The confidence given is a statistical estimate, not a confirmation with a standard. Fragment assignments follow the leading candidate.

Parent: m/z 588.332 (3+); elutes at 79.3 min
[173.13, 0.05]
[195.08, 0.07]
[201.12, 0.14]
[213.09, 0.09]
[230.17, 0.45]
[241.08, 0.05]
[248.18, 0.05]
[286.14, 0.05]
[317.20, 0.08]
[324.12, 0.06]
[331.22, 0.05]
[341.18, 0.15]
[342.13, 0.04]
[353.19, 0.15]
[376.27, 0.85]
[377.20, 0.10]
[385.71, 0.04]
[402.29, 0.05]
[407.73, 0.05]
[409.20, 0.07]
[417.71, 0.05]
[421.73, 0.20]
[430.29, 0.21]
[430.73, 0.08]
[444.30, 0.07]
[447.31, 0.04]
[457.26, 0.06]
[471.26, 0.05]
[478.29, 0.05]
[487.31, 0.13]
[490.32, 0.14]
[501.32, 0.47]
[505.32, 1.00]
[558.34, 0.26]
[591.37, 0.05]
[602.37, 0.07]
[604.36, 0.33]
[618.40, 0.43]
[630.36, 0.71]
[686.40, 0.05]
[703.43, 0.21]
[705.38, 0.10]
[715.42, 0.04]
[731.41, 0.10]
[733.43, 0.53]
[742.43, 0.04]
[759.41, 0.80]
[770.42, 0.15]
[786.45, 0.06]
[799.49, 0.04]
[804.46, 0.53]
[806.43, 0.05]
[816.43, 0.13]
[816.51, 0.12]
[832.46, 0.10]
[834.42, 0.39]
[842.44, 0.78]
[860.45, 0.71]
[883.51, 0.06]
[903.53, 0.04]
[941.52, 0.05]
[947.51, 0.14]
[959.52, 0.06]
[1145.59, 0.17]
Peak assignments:
376.27	y1
505.32	y2
618.40	y3
733.43	y4
804.46	y5
903.53	y6
317.20	b1
430.29	b2
501.32	b3
630.36	b4
759.41	b5
860.45	b6
959.52	b7
1145.59	b9
487.31	y2-H2O
715.42	y4-H2O
786.45	y5-H2O
842.44	b6-H2O
941.52	b7-H2O
402.29	a2
602.37	a4
731.41	a5
832.46	a6
173.13	int TV-CO
201.12	int TV
286.14	int VAD
230.17	cleaved tag
Putative peptide: (tmt)-SIAEETVADLEK(tmt)
Probability: 99%
Chemical formula: C71[13C]8H133N15[15N]2O27 | Calculated monoisotopic mass: 1761.9766 Da | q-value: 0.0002 | From protein: Rho-associated protein kinase (Rok, Q9U779) | Organism: Drosophila melanogaster | Observed mass: 1761.974 Da | Order taken from the database: none

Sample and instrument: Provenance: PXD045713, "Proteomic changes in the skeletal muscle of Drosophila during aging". The biological source of the sample is Drosophila melanogaster. Peptides were produced with trypsin as the protease. The fragmentation method was HCD, and the measurements were made on Orbitrap Fusion.